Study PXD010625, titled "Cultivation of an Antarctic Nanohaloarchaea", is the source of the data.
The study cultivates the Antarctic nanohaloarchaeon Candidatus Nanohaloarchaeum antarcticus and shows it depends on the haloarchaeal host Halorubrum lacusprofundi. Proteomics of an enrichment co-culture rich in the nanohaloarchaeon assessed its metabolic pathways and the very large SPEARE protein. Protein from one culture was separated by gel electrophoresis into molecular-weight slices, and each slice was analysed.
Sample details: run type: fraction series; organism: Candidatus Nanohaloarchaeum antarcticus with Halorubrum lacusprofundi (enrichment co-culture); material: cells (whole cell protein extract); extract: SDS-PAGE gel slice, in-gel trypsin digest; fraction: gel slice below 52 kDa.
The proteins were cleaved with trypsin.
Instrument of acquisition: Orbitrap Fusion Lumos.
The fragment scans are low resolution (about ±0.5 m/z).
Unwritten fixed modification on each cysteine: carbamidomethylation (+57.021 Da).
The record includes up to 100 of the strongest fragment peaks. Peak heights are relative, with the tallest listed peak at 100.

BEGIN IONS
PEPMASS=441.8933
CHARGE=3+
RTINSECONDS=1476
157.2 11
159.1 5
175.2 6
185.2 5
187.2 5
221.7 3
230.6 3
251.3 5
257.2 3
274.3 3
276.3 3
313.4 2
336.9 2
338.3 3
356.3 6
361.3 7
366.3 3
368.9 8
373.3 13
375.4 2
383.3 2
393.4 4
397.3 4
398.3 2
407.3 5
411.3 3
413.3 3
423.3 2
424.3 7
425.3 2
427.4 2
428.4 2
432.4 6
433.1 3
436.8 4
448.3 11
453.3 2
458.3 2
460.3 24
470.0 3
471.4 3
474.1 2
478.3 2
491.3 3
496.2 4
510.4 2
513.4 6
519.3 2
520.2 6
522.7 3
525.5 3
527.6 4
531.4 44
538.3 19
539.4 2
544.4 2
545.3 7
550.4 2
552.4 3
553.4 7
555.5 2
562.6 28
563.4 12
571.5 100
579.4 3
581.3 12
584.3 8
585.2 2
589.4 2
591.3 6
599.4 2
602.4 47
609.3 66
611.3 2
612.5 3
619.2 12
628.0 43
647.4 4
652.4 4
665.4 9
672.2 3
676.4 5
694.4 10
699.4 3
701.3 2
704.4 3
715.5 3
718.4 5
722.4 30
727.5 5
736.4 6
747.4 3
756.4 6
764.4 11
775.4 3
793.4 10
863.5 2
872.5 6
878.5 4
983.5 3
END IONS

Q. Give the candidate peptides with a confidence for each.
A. HLDGDALAASPTR [99%]

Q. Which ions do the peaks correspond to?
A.
ion	m/z
b(6)	609.3
y(6)	602.4
y(5)	531.4
b(7)	722.4
y(4)	460.3
b(5)	538.3
y(3)	373.3
a(6)	581.3
y(1)-H2O	157.2
a(7)	694.4
b(8)	793.4
y(6)-H2O	584.3
b(5)-H2O	520.2
y(5)-H2O	513.4
y(1)	175.2
b(2)	251.3
y(2)	276.3
y(7)	715.5
b(3)	366.3
b(4)	423.3
y(6)-H2O isotope	585.2
b(5) isotope	539.4

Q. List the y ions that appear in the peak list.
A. y1, y2, y3, y4, y5, y6 and y7.

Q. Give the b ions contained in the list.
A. b2, b3, b4, b5, b6, b7 and b8.